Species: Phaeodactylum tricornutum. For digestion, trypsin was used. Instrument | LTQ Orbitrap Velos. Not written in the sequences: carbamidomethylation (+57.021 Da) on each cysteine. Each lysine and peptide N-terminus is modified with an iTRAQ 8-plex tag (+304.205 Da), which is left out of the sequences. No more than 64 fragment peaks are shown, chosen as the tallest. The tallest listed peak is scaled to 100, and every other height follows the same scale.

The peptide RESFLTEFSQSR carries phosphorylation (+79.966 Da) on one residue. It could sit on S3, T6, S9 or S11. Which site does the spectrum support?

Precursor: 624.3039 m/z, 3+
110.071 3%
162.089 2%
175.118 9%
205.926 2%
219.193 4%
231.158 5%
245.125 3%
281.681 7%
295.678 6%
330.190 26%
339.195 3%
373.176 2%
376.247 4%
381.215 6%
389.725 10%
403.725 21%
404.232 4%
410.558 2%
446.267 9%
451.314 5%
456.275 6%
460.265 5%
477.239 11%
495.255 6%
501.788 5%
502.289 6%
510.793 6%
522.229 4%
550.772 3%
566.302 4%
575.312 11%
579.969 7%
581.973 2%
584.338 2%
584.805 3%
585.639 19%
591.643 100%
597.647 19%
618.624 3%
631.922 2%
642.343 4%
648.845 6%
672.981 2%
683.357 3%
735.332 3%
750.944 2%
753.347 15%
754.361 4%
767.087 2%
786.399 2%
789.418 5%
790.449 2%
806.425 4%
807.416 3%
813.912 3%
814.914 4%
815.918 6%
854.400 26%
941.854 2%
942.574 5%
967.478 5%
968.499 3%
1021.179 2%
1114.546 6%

The signal assigned to y7 at 854.400, y8 at 967.478 and y9 at 1114.546 is compatible with S3 and not with T6. With the modification on S3 there is a fit to y4 at 477.239, y6 at 753.347 and y7 at 854.400; with it on S9 there is not. The modification must be on S3, not on S11, to fit y4 at 477.239, y6 at 753.347 and y7 at 854.400. The site is S3: RES(ph)FLTEFSQSR.

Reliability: 99%
Annotation:
y1: 175.118
y4: 477.239
y6: 753.347
y7: 854.400
y8: 967.478
y9: 1114.546
b1^2: 231.158
b2^2: 295.678
y2-NH3: 245.125
y6-H2O: 735.332
b3-H3PO4^2: 330.190
b4-H3PO4^2: 403.725
b5-H3PO4^2: 460.265
b6-H3PO4^2: 510.793
b6-H2O^2: 550.772
b7-H3PO4^2: 575.312
b8-H3PO4^2: 648.845
precursor-H3PO4^3: 591.643
precursor-NH3^3: 618.624